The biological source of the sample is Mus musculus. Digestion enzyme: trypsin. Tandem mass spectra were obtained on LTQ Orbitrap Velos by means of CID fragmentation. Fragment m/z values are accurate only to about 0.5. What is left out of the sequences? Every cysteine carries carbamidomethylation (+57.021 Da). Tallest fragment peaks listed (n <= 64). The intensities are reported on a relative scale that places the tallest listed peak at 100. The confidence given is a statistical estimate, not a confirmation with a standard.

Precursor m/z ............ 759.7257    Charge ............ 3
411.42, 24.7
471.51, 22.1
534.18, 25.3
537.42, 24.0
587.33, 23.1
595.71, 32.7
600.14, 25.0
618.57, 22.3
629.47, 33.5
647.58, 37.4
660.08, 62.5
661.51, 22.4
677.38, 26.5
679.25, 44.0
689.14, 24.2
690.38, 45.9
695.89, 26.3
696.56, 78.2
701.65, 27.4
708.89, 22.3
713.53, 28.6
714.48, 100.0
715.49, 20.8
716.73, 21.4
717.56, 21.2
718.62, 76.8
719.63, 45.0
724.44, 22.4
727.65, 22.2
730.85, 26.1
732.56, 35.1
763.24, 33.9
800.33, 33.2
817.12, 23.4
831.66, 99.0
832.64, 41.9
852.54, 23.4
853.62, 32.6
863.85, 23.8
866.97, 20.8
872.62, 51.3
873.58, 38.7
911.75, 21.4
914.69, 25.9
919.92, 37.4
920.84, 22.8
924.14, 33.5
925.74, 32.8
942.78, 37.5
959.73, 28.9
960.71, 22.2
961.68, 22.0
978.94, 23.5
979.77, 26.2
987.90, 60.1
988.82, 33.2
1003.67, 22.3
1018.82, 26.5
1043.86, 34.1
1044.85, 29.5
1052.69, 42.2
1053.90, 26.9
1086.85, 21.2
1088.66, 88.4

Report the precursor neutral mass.
Applying (m/z − 1.00728) × 3 yields 2276.155 Da.

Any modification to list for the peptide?
Yes. Reportable: a heavy SILAC label on K8, a heavy SILAC label on K9 and a heavy SILAC label on K19.

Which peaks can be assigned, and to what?
595.71 (b10^2+); 647.58 (y5); 660.08 (b11^2+); 661.51 (b6); 718.62 (y6); 719.63 (y6 isotope); 831.66 (y7); 832.64 (y7 isotope); 866.97 (y14^2+); 872.62 (b15^2+); 925.74 (b8); 959.73 (y8); 960.71 (y8 isotope); 1018.82 (b17^2+); 1088.66 (y9)

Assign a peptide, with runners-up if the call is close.
* SSQENDQK(+8.01)K(+8.01)QEQLAIEYSK(+8.01) (0.99)

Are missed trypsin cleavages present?
No site was missed.

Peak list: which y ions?
y5, y6, y7, y8, y9 and y14.

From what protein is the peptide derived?
Methylcytosine dioxygenase TET1 (Tet1, Q3URK3), residues 1119 to 1137.

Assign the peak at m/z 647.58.
The signal at m/z 647.58 is annotated y5: the last 5 residues (IEYSK), charge 1+.